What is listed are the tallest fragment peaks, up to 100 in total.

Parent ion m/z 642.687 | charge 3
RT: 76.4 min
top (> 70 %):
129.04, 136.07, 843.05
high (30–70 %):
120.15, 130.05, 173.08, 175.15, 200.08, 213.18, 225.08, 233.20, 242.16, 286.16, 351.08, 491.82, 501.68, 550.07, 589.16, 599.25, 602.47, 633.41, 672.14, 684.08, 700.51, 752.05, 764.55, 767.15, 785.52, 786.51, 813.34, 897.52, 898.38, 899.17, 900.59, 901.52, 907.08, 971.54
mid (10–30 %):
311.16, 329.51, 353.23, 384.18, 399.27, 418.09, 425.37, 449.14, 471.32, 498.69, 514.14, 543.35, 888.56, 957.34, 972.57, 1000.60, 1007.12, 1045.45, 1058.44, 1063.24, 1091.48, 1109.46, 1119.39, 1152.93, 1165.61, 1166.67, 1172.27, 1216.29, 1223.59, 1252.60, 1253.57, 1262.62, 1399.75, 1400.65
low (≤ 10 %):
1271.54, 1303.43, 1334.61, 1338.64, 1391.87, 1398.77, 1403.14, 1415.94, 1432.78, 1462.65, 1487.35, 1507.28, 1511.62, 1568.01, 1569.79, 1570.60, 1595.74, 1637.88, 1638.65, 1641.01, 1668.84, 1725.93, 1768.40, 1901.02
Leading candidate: IQDGLFSGHASEALVLLR, 99%
Elemental formula: C86H140N24O26 | Calculated monoisotopic mass: 1925.0371 Da | Share of listed intensity explained: 29% | Bond coverage: 10 of 17 | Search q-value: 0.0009 | Observed mass: 1925.039 Da | Order not fixed by the main ion series: G4-L5, G8-H9, E12-L17
Identified fragments: 843.05 y16++, 900.59 y8, 971.54 y9, 242.16 b2, 175.15 y1, 120.15 Imm-F, 813.34 y7, 225.08 b2-NH3, 785.52 y15++, 700.51 y13++, 907.08 y17++, 514.14 b10++, 972.57 y9 isotope, 384.18 y3-NH3, 1252.60 y12, 1165.61 y11, 1253.57 y12 isotope, 1399.75 y13, 1166.67 y11 isotope, 1400.65 y13 isotope, 1569.79 y15, 1570.60 y15 isotope

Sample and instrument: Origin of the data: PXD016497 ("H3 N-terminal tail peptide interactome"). The sample was obtained from Xenopus laevis. The sample: material: egg extract; extract: biotinylated H3.3 N-terminal tail peptide pull-down, streptavidin beads. Digestion of the proteins employed trypsin. The fragmentation method was HCD, and the measurements were made on Orbitrap Fusion. Low-resolution MS/MS; allow 0.5 m/z on fragment masses.